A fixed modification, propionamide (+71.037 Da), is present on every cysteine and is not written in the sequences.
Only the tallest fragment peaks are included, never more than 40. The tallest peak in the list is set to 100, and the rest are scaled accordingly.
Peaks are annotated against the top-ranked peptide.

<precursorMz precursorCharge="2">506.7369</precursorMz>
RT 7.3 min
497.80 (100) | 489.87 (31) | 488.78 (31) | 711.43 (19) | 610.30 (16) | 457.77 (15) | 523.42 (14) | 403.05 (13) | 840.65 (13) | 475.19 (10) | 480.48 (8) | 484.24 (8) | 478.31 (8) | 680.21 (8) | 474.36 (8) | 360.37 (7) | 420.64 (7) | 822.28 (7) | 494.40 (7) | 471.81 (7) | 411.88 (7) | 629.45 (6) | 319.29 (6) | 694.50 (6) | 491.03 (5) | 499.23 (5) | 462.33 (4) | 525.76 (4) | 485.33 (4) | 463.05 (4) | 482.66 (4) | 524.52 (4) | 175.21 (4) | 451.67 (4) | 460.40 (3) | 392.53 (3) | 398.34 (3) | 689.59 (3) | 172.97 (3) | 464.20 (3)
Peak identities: y1 (175.21); y3 (360.37); b4 (403.05); precursor-H2O 2+ (497.80); y4 (523.42); y4 13C (524.52); y5 (610.30); y6 (711.43); y7 (840.65)
Top hit: ATETSYNAR (prob. 0.99)
Monoisotopic mass: 1011.4621 Da
Error: -2.9 ppm
Intensity explained: 45%
Cleavages seen: 6 of 8
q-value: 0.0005
Observed mass: 1011.459 Da
Residues whose order the peaks leave open: A1-T2, N7-A8

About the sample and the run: The specimen is from Eubacterium maltosivorans. Sample conditions: material: cells; time: late exponential phase. The protein sample was treated with trypsin for digestion. Note that the data were acquired on LTQ Orbitrap with CID fragmentation. Fragments were measured at unit resolution, so match them within 0.5 m/z.